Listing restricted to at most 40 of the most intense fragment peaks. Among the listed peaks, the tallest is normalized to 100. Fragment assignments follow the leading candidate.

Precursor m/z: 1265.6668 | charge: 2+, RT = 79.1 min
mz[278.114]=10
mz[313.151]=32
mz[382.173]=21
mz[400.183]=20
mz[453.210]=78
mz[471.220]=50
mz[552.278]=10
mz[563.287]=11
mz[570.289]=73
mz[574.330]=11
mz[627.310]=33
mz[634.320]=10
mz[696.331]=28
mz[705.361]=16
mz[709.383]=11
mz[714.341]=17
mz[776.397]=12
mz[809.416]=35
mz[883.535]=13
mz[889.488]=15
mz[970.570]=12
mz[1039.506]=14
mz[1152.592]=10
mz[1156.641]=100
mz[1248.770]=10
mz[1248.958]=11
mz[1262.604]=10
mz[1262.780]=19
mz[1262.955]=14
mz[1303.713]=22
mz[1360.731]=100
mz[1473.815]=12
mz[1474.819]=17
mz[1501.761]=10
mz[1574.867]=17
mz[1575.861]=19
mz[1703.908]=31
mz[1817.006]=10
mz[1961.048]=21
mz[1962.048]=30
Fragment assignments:
563.29: y5
634.32: y6
705.36: y7
776.40: y8
889.49: y9
1156.64: y12
1303.71: y13
1360.73: y14
1473.82: y15
1574.87: y16
1703.91: y17
1961.05: y20
313.15: b3
400.18: b4
471.22: b5
570.29: b6
627.31: b7
714.34: b8
382.17: b4-H2O
453.21: b5-H2O
552.28: b6-H2O
696.33: b8-H2O
809.42: b9-H2O
1039.51: b11-H2O
1152.59: b12-H2O
1474.82: y15 13C
1575.86: y16 13C
1962.05: y20 13C
Ranking:
  (+26.02)-SAQSAVGSIETIGFPGILAAADAMVK (90%)
Calculated monoisotopic mass: 2529.3149 Da
Bond coverage: 17 of 25
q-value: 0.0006
Protein: Carboxysome shell protein CcmK4 (ccmK4, P73407)
Species: Synechocystis sp.

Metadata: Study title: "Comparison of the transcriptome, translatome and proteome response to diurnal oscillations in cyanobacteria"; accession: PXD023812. The analysed material came from Synechocystis sp. PCC 6803 substr. GT-I. Recorded for this sample: strain: PCC 6803 substrain GT-I; material: cells; medium: BG-11; setting: turbidostat photobioreactor, artificial day-night light regime, 7% CO2. Proteolysis was carried out with trypsin. Recorded with HCD fragmentation (instrument: Q Exactive HF).